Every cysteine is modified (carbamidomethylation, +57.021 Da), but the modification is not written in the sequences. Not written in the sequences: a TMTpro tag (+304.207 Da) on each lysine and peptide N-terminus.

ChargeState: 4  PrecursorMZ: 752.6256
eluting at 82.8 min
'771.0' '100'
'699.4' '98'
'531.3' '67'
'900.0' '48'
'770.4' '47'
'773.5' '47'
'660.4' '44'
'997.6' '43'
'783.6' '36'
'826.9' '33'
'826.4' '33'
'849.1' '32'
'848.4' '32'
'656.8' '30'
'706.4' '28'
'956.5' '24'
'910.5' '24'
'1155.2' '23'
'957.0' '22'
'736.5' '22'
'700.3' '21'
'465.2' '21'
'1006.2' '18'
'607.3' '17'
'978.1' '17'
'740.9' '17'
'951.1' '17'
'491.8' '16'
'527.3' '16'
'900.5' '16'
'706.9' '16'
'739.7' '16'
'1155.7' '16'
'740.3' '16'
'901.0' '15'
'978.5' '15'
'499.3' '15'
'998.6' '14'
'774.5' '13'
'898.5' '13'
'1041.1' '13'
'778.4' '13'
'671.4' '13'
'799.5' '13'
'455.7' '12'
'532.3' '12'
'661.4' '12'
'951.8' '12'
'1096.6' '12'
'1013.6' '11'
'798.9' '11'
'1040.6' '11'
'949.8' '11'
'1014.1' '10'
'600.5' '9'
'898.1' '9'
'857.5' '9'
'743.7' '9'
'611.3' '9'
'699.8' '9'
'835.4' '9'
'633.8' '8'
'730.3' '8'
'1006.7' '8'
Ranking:
1. CPHPGEACVVSGWGLVSHIEPGTTR: 99%
Theoretical neutral mass: 3006.4765 Da
Error: -1.1 ppm
Share of listed intensity explained: 60%
Cleavages seen: 15 of 24
Protein: Peptidase S1 domain-containing protein (EGK_10941, A0A8J8YBV7)
Location: 131-155
Taxon: Macaca mulatta
Observed mass: 3006.473 Da
Fragment matches: b3 (699.4), y5 (531.3), b14(2+) (900.0), y22(3+) (770.4), y7 (773.5), y6 (660.4), y9 (997.6), b19(3+) (783.6), b20(3+) (826.4), y16(2+) (848.4), b9(2+) (656.8), b10(2+) (706.4), b15(2+) (956.5), y8 (910.5), y22(2+) (1155.2), b1 (465.2), b16(2+) (1006.2), b8(2+) (607.3), y18(2+) (978.1), b6(2+) (491.8), y9 M+1 (998.6), y7 M+1 (774.5), b12(2+) or b4-H2O (778.4), a3 (671.4), y5 M+1 (532.3), y6 M+1 (661.4), y10 (1096.6), y19(2+) (1013.6), y15(2+) (798.9), y17(2+) (898.1), y12(2+) (633.8)

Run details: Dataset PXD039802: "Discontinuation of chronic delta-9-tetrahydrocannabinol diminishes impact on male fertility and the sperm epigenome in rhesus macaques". Origin (species): Macaca mulatta. Adult male rhesus macaques consumed daily THC edibles with stepwise dose increases, then stopped THC; each animal served as its own control. Seminal fluid was sampled before THC, at moderate and heavy THC doses, and after discontinuation, and compared by TMT quantitative proteomics. Sample details: run type: fraction series; material: seminal fluid; mixed conditions: pre-THC, moderate THC, heavy THC and post-discontinuation samples plus pooled reference. The proteins were cleaved with trypsin. MS used: Orbitrap Fusion. MS2 resolution: low (0.5 m/z tolerance).